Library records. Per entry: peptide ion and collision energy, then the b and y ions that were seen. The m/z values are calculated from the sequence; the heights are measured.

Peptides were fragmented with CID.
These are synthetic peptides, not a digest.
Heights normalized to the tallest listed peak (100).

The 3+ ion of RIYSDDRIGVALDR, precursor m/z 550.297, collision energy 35
175.119 : 6 <y1>
202.119 : 1 <y3²⁺>
217.132 : 1 <b3²⁺>
270.192 : 1 <b2>
287.171 : 1 <y5²⁺>
290.146 : 1 <y2>
318.161 : 1 <b5²⁺>
372.224 : 1 <y7²⁺>
403.230 : 2 <y3>
433.256 : 1 <b3>
450.275 : 22 <y8²⁺>
453.725 : 2 <b7²⁺>
474.267 : 2 <y4>
507.788 : 100 <y9²⁺>
510.267 : 1 <b8²⁺>
520.288 : 1 <b4>
538.778 : 1 <b9²⁺>
565.302 : 1 <y10²⁺>
573.336 : 1 <y5>
588.312 : 1 <b10²⁺>
608.818 : 1 <y11²⁺>
623.831 : 2 <b11²⁺>
630.357 : 3 <y6>
635.315 : 41 <b5>
680.373 : 2 <b12²⁺>
690.349 : 2 <y12²⁺>
737.886 : 28 <b13²⁺>
743.441 : 4 <y7>
746.891 : 5 <y13²⁺>
750.342 : 5 <b6>
899.542 : 1 <y8>
906.443 : 1 <b7>
1014.569 : 1 <y9>
1019.527 : 1 <b8>

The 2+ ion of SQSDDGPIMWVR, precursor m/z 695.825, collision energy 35
216.098 : 14 <b2>
274.187 : 16 <y2>
303.130 : 3 <b3>
401.226 : 5 <y6²⁺>
418.157 : 8 <b4>
460.267 : 51 <y3>
487.250 : 2 <y8²⁺>
533.184 : 26 <b5>
544.763 : 1 <y9²⁺>
588.279 : 26 <y10²⁺>
590.205 : 11 <b6>
591.307 : 44 <y4>
652.309 : 13 <y11²⁺>
687.258 : 100 <b7>
704.391 : 2 <y5>
800.342 : 19 <b8>
801.444 : 28 <y6>
858.465 : 44 <y7>
931.383 : 22 <b9>
973.492 : 17 <y8>
1088.519 : 19 <y9>
1117.462 : 10 <b10>
1175.551 : 74 <y10>
1216.530 : 16 <b11>

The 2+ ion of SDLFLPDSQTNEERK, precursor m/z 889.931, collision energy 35
303.214 : 2 <y2>
316.150 : 6 <b3>
432.257 : 2 <y3>
463.219 : 11 <b4>
496.244 : 3 <y8²⁺>
553.757 : 1 <y9²⁺>
561.299 : 1 <y4>
576.303 : 12 <b5>
602.284 : 19 <y10²⁺>
658.826 : 10 <y11²⁺>
673.356 : 1 <b6>
675.342 : 3 <y5>
732.360 : 7 <y12²⁺>
776.390 : 5 <y6>
788.902 : 37 <y13²⁺>
816.879 : 1 <b14²⁺>
846.415 : 2 <y14²⁺>
875.415 : 1 <b8>
904.448 : 2 <y7>
991.480 : 23 <y8>
1003.473 : 1 <b9>
1104.521 : 1 <b10>
1106.507 : 4 <y9>
1203.560 : 100 <y10>
1218.564 : 1 <b11>
1316.644 : 10 <y11>
1347.606 : 1 <b12>
1463.713 : 2 <y12>
1476.649 : 1 <b13>
1576.797 : 1 <y13>

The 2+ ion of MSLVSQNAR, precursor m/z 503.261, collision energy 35
175.119 : 5 <y1>
219.080 : 7 <b2>
246.156 : 2 <y2>
288.148 : 2 <y5²⁺>
332.164 : 20 <b3>
337.683 : 3 <y6²⁺>
360.199 : 13 <y3>
394.225 : 27 <y7²⁺>
431.232 : 34 <b4>
437.741 : 9 <y8²⁺>
488.258 : 44 <y4>
518.264 : 8 <b5>
575.290 : 100 <y5>
646.323 : 5 <b6>
674.358 : 49 <y6>
760.366 : 4 <b7>
787.442 : 20 <y7>
831.403 : 3 <b8>
874.474 : 12 <y8>

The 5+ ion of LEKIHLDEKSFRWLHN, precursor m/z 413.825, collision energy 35
133.061 : 3 <y1>
186.118 : 1 <b3²⁺>
207.795 : 1 <b5³⁺>
242.466 : 1 <y5³⁺>
243.134 : 7 <b2>
245.490 : 1 <b6³⁺>
270.120 : 1 <y2>
283.832 : 1 <b7³⁺>
285.145 : 1 <y4²⁺>
291.489 : 1 <y6³⁺>
311.190 : 2 <b5²⁺>
320.500 : 3 <y7³⁺>
326.847 : 1 <b8³⁺>
363.196 : 9 <y5²⁺>
363.198 : 9 <y8³⁺>
369.545 : 3 <b9³⁺>
371.229 : 1 <b3>
383.204 : 1 <y3>
406.212 : 100 <y9³⁺>
425.245 : 85 <b7²⁺>
436.730 : 3 <y6²⁺>
444.555 : 1 <y10³⁺>
447.578 : 1 <b11³⁺>
480.246 : 20 <y7²⁺>
482.249 : 4 <y11³⁺>
484.313 : 71 <b4>
499.612 : 1 <b12³⁺>
527.936 : 5 <y12³⁺>
544.293 : 1 <y8²⁺>
553.814 : 4 <b9²⁺>
561.639 : 1 <b13³⁺>
565.630 : 3 <y13³⁺>
569.283 : 1 <y4>
599.333 : 1 <b14³⁺>
608.329 : 6 <y14³⁺>
621.372 : 1 <b5>
666.328 : 1 <y10²⁺>
670.864 : 1 <b11²⁺>
722.870 : 1 <y11²⁺>
725.384 : 1 <y5>
734.456 : 1 <b6>
748.915 : 1 <b12²⁺>
791.400 : 1 <y12²⁺>
841.954 : 1 <b13²⁺>
849.483 : 1 <b7>
959.485 : 1 <y7>
976.510 : 1 <y15²⁺>
978.525 : 1 <b8>

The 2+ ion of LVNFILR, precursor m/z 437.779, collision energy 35
175.119 : 2 <y1>
213.160 : 26 <b2>
274.681 : 1 <y4²⁺>
288.203 : 6 <y2>
327.203 : 7 <b3>
331.703 : 3 <y5²⁺>
381.237 : 1 <y6²⁺>
401.287 : 9 <y3>
474.271 : 4 <b4>
548.355 : 12 <y4>
587.355 : 3 <b5>
662.398 : 100 <y5>
700.439 : 3 <b6>
761.467 : 3 <y6>

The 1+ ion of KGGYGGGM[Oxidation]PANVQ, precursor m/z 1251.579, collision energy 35
360.188 : 1 <y3>
406.208 : 1 <b4>
431.225 : 1 <y4>
463.230 : 1 <b5>
520.251 : 4 <b6>
528.278 : 21 <y5>
577.273 : 3 <b7>
675.313 : 1 <y6>
724.308 : 30 <b8>
732.334 : 1 <y7>
789.356 : 2 <y8>
821.361 : 2 <b9>
846.377 : 10 <y9>
892.398 : 13 <b10>
1006.441 : 26 <b11>
1009.441 : 2 <y10>
1066.462 : 15 <y11>
1105.510 : 100 <b12>
1123.484 : 43 <y12>

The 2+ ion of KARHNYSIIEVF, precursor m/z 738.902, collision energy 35
265.155 : 2 <y2>
356.240 : 1 <b3>
394.197 : 1 <y3>
429.222 : 1 <b7²⁺>
485.764 : 5 <b8²⁺>
493.299 : 2 <b4>
507.281 : 1 <y4>
542.307 : 8 <b9²⁺>
561.285 : 1 <y9²⁺>
606.828 : 37 <b10²⁺>
607.342 : 19 <b5>
620.365 : 1 <y5>
639.336 : 1 <y10²⁺>
656.362 : 100 <b11²⁺>
707.397 : 1 <y6>
770.406 : 3 <b6>
857.438 : 1 <b7>
870.461 : 1 <y7>
970.522 : 8 <b8>
984.504 : 1 <y8>
1083.606 : 6 <b9>
1121.563 : 1 <y9>
1212.648 : 9 <b10>
1277.664 : 1 <y10>
1311.717 : 1 <b11>
1348.701 : 1 <y11>

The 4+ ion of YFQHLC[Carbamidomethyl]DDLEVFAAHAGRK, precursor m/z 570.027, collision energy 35
190.115 : 1 <y5³⁺>
213.794 : 1 <y6³⁺>
216.140 : 1 <y4²⁺>
286.496 : 3 <y8³⁺>
303.214 : 2 <y2>
311.139 : 22 <b2>
320.188 : 4 <y6²⁺>
345.174 : 4 <b5²⁺>
355.706 : 13 <y7²⁺>
360.235 : 7 <y3>
362.533 : 3 <y10³⁺>
400.228 : 8 <y11³⁺>
425.189 : 7 <b6²⁺>
429.241 : 38 <y8²⁺>
431.272 : 10 <y4>
438.570 : 1 <y12³⁺>
439.198 : 6 <b3>
476.913 : 3 <y13³⁺>
478.775 : 67 <y9²⁺>
482.703 : 9 <b7²⁺>
530.256 : 14 <y14³⁺>
540.216 : 30 <b8²⁺>
543.296 : 100 <y10²⁺>
576.257 : 4 <b4>
596.758 : 17 <b9²⁺>
599.838 : 17 <y11²⁺>
613.637 : 32 <y16³⁺>
616.279 : 3 <b15³⁺>
639.369 : 7 <y6>
656.323 : 94 <y17³⁺>
657.352 : 37 <y12²⁺>
658.965 : 4 <b17³⁺>
661.280 : 24 <b10²⁺>
689.341 : 13 <b5>
710.406 : 10 <y7>
710.814 : 10 <b11²⁺>
714.865 : 49 <y13²⁺>
784.348 : 3 <b12²⁺>
794.880 : 26 <y14²⁺>
819.867 : 3 <b13²⁺>
849.371 : 5 <b6>
851.422 : 16 <y15²⁺>
855.385 : 3 <b14²⁺>
857.474 : 2 <y8>
919.952 : 3 <y16²⁺>
923.914 : 1 <b15²⁺>
956.542 : 1 <y9>
959.433 : 1 <b16²⁺>
964.398 : 4 <b7>
987.944 : 1 <b17²⁺>
1057.516 : 1 <y18²⁺>
1079.425 : 12 <b8>
1085.585 : 1 <y10>
1192.509 : 4 <b9>
1321.552 : 2 <b10>

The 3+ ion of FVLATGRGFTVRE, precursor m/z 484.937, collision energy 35
148.060 : 1 <y1>
202.119 : 1 <y3²⁺>
247.144 : 10 <b2>
252.642 : 1 <y4²⁺>
304.162 : 1 <y2>
326.177 : 1 <y5²⁺>
360.228 : 3 <b3>
373.221 : 1 <b7²⁺>
403.230 : 2 <y3>
431.265 : 2 <b4>
461.249 : 5 <y8²⁺>
475.266 : 1 <b9²⁺>
504.278 : 1 <y4>
511.773 : 9 <y9²⁺>
525.790 : 2 <b10²⁺>
532.313 : 1 <b5>
547.291 : 12 <y10²⁺>
575.324 : 1 <b11²⁺>
589.334 : 1 <b6>
603.833 : 100 <y11²⁺>
651.346 : 1 <y5>
653.367 : 5 <y12²⁺>
653.375 : 5 <b12²⁺>
708.367 : 1 <y6>
745.436 : 1 <b7>
802.457 : 1 <b8>
921.490 : 1 <y8>
949.525 : 1 <b9>

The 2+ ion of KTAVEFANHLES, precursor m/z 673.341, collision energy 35
230.150 : 1 <b2>
235.092 : 1 <y2>
301.187 : 1 <b3>
348.177 : 1 <y3>
374.205 : 1 <b7²⁺>
400.255 : 3 <b4>
409.196 : 1 <y7²⁺>
431.227 : 1 <b8²⁺>
473.717 : 1 <y8²⁺>
485.235 : 7 <y4>
499.756 : 26 <b9²⁺>
523.251 : 1 <y9²⁺>
529.298 : 5 <b5>
556.298 : 39 <b10²⁺>
599.278 : 6 <y5>
609.293 : 1 <y11²⁺>
620.820 : 100 <b11²⁺>
676.366 : 1 <b6>
747.404 : 4 <b7>
817.384 : 8 <y7>
861.446 : 7 <b8>
946.427 : 7 <y8>
998.505 : 10 <b9>
1045.495 : 3 <y9>
1111.589 : 5 <b10>
1116.532 : 5 <y10>
1217.580 : 10 <y11>
1240.632 : 1 <b11>

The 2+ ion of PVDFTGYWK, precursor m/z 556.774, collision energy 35
197.128 : 11 <b2>
277.142 : 1 <y4²⁺>
312.155 : 11 <b3>
333.192 : 5 <y2>
401.200 : 1 <y6²⁺>
459.224 : 4 <b4>
496.255 : 2 <y3>
508.248 : 1 <y8²⁺>
553.277 : 1 <y4>
560.271 : 1 <b5>
617.293 : 1 <b6>
654.325 : 12 <y5>
780.356 : 3 <b7>
801.393 : 17 <y6>
916.420 : 100 <y7>
966.436 : 2 <b8>
1015.488 : 12 <y8>

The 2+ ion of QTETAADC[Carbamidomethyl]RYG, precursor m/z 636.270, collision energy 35
230.114 : 6 <b2>
239.103 : 7 <y2>
359.156 : 5 <b3>
371.153 : 1 <y6²⁺>
395.204 : 13 <y3>
457.195 : 9 <y8²⁺>
460.204 : 5 <b4>
517.222 : 5 <b9²⁺>
521.717 : 4 <y9²⁺>
531.241 : 9 <b5>
555.234 : 61 <y4>
572.240 : 4 <y10²⁺>
598.754 : 22 <b10²⁺>
602.278 : 7 <b6>
670.261 : 83 <y5>
717.305 : 13 <b7>
741.298 : 100 <y6>
812.336 : 37 <y7>
877.336 : 1 <b8>
913.383 : 29 <y8>
1033.437 : 3 <b9>
1042.426 : 15 <y9>
1143.474 : 2 <y10>